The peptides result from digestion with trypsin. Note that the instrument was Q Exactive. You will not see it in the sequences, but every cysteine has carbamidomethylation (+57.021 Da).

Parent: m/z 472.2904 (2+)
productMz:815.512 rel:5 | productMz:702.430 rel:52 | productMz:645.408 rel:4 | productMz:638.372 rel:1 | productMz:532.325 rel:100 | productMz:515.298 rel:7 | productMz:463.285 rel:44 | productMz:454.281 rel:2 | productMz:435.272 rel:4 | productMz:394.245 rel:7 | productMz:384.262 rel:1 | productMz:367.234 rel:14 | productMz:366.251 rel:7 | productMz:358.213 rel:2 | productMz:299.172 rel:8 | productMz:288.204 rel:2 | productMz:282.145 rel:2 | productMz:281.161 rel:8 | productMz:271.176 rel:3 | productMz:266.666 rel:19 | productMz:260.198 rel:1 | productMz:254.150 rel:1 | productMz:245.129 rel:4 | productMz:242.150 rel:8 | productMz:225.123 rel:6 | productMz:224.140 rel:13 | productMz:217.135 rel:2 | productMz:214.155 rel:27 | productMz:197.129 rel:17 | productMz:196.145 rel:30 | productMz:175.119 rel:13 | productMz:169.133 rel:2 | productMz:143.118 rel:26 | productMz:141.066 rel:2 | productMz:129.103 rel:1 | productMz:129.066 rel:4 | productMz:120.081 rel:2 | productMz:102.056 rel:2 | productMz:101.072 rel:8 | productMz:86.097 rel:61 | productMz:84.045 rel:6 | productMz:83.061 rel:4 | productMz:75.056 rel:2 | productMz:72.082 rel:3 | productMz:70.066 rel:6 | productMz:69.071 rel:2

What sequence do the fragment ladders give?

A precursor at m/z 472.2904 with charge 2+ means a neutral mass of 942.566 Da.

The y series goes from the C-terminus, and its starting value is water plus a proton (19.018):
y1 175.119: +156.101 = R
y2 288.204: +113.085 = L/I
y3 435.272: +147.068 = F
y4 532.325: +97.053 = P
y5 645.408: +113.083 = L/I
y6 702.430: +57.022 = G
y7 815.512: +113.082 = L/I
How far from the last y ion to MH+? 128.06 = Q

b ions in order from the N-terminus, measured from a proton (1.007):
b2 242.150: +241.143 = possibly L/I + Q
b3 299.172: +57.022 = G

It matches QLGIPFLR, which is 942.565 Da by calculation. Note that the steps do not separate L from I.

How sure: 99%
Fragment annotation: 175.119 = y(1) | 288.204 = y(2) | 435.272 = y(3) | 532.325 = y(4) | 266.666 = y(4)²⁺ | 645.408 = y(5) | 702.430 = y(6) | 815.512 = y(7) | 242.150 = b(2) | 299.172 = b(3) | 515.298 = y(4)-NH3 | 224.140 = b(2)-H2O | 225.123 = b(2)-NH3 | 281.161 = b(3)-H2O | 282.145 = b(3)-NH3 | 394.245 = b(4)-H2O | 638.372 = b(6)-H2O | 101.072 = a(1) | 214.155 = a(2) | 271.176 = a(3) | 463.285 = precursor-H2O²⁺ | 217.135 = internal-PF-CO | 245.129 = internal-PF | 358.213 = internal-IPF | 70.066 = imm P | 84.045 = imm Q-NH3 | 86.097 = imm L/I | 120.081 = imm F